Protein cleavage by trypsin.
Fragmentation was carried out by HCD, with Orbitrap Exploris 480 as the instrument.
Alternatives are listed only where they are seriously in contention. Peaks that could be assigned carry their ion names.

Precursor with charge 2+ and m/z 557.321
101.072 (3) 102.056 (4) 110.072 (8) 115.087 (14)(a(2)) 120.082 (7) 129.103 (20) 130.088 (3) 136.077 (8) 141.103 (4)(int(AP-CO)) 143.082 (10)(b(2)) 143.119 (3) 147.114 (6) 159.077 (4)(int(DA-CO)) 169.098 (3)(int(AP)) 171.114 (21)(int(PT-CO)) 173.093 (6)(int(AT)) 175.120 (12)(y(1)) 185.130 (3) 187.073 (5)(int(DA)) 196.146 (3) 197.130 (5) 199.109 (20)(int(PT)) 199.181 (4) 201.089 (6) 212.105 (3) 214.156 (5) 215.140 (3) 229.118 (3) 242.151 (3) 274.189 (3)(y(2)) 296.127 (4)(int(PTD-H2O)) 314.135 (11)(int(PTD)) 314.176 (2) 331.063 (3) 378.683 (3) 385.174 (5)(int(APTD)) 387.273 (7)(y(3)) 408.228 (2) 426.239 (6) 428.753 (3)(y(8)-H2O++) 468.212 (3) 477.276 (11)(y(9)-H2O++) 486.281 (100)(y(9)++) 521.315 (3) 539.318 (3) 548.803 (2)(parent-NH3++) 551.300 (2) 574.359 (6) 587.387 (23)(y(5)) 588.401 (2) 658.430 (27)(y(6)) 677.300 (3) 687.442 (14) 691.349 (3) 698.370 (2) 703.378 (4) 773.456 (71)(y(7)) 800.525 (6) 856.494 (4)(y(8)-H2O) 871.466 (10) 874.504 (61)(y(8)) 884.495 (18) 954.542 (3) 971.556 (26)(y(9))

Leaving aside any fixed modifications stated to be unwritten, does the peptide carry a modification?
No, none.

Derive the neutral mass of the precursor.
1112.627 Da, obtained as 2 × (m/z − 1.00728).

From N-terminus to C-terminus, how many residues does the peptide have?
11 amino acid residues.

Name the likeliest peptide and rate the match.
AAPTDATVLVR
How sure: secure

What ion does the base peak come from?
The identity of the m/z 486.281 peak is y(9)++: the last 9 residues (PTDATVLVR), charge 2+.